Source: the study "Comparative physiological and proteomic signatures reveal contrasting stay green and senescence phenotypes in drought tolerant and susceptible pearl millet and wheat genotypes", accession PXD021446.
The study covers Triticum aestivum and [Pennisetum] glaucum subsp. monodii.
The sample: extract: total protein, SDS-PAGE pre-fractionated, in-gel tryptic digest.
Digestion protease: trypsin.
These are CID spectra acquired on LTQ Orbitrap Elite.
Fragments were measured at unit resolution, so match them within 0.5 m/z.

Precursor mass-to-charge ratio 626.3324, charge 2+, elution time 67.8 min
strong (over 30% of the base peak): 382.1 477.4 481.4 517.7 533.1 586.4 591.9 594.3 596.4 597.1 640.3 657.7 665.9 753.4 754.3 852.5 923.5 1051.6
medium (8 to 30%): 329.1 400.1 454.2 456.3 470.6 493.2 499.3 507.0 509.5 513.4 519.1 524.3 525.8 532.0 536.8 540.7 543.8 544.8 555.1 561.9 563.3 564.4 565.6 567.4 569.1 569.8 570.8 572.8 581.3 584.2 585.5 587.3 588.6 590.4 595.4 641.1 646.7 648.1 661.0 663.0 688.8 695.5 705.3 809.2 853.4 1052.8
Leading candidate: SLGAAVIYNTDK, 99%
Modifications: none; Chemical formula: C55H90N14O19; Cleavages seen: 6 of 11; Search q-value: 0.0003
Peaks accounted for: y4+ = 477.4, y5+ = 640.3, y6+ = 753.4, y7+ = 852.5, y8+ = 923.5, y10+ = 1051.6, b4+ = 329.1, b5+ = 400.1, b6+ = 499.3, y5+ isotope = 641.1, y6+ isotope = 754.3, y7+ isotope = 853.4, y10+ isotope = 1052.8